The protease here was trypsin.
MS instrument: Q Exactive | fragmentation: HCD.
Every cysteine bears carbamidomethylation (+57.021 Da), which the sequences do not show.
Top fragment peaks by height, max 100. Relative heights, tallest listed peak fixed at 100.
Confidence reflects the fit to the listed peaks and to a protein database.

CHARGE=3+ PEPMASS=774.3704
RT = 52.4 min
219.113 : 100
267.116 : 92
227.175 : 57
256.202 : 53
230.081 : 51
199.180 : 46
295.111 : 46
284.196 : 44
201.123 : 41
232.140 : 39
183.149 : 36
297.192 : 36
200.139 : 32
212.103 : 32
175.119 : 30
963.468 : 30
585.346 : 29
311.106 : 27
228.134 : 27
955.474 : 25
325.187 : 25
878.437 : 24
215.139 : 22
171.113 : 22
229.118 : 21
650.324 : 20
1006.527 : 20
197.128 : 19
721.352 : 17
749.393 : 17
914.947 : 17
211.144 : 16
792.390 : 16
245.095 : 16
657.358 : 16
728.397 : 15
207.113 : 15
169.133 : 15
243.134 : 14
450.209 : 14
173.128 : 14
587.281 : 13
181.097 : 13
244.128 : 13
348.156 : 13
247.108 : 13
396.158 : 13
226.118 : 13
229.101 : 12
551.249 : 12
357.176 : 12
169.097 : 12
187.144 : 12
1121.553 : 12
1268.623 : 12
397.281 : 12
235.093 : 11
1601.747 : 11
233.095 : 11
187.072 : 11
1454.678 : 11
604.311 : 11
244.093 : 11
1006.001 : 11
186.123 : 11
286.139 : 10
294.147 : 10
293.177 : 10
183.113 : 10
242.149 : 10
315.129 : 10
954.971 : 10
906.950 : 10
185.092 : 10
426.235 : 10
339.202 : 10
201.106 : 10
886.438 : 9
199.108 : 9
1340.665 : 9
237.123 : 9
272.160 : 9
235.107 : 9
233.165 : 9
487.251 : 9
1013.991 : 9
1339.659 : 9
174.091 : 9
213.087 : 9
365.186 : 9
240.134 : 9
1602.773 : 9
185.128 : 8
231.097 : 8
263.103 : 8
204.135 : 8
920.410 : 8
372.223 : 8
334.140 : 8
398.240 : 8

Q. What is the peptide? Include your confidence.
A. YMTPGGIFDAFDKEVTVW(diox)GR
Reliability: 0.90
Other possibilities: nothing close

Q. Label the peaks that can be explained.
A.
175.12,y1
212.10,internal-PGG
228.13,internal-GGI
232.14,y2
267.12,a2
295.11,b2
325.19,internal-PGGI
334.14,internal-FDA
396.16,b3
450.21,y3
587.28,internal-PGGIFD
650.32,y5
749.39,y6
878.44,y7
886.44,y15^2
914.95,y16^2
963.47,y17^2
1006.53,y8
1013.99,y18^2
1121.55,y9
1268.62,y10
1339.66,y11
1340.67,y11 isotope
1454.68,y12
1601.75,y13

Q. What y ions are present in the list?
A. y1, y2, y3, y5, y6, y7, y8, y9, y10, y11, y12, y13, y15, y16, y17 and y18.